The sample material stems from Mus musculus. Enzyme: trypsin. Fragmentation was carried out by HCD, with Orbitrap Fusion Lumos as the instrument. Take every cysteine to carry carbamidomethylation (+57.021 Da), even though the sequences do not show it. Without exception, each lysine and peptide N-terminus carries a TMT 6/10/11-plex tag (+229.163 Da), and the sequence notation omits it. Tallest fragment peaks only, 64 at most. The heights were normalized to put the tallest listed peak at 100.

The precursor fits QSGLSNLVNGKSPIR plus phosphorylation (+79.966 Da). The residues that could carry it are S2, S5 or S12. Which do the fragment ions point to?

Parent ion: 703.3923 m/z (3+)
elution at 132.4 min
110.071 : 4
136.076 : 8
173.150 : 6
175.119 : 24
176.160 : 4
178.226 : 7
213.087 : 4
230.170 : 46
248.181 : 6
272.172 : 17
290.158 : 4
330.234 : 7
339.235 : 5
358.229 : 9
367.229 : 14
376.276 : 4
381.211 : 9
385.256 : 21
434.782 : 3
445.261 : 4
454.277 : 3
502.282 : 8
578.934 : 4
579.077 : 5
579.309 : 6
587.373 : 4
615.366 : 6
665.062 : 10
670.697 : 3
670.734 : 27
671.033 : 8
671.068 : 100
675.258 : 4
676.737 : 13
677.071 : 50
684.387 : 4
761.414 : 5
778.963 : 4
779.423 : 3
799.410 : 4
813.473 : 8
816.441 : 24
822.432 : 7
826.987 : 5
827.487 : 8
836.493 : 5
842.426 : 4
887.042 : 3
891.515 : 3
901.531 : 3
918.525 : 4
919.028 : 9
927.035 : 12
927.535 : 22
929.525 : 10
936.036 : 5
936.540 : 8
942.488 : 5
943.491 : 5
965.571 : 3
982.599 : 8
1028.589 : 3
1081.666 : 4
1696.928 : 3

So it is S12: QSGLSNLVNGKS(ph)PIR. b11++ at 778.963, b6+ at 816.441 and b7+ at 929.525 can be explained by S12 but not by S5. For b3+ at 502.282, b6+ at 816.441 and b7+ at 929.525, S12 gives a match and placement on S2 gives none.

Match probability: 0.99
Annotation: y1+ 175.12, cleaved tag 230.17, a1+ 330.23, b1+ 358.23, y3+ 385.26, y6-H3PO4++ 434.78, b2+ 445.26, y4-H3PO4+ 454.28, b3+ 502.28, a4+ 587.37, b4+ 615.37, prec-H3PO4+++ 670.73, b5-H2O+ 684.39, b11++ 778.96, b6-NH3+ 799.41, b12-H3PO4++ 813.47, b6+ 816.44, y14-H3PO4++ 826.99, y14-H3PO4++ M+1 827.49, a7+ 901.53, b7+ 929.53, y7-H3PO4+ 982.60, b8+ 1028.59, y8-H3PO4+ 1081.67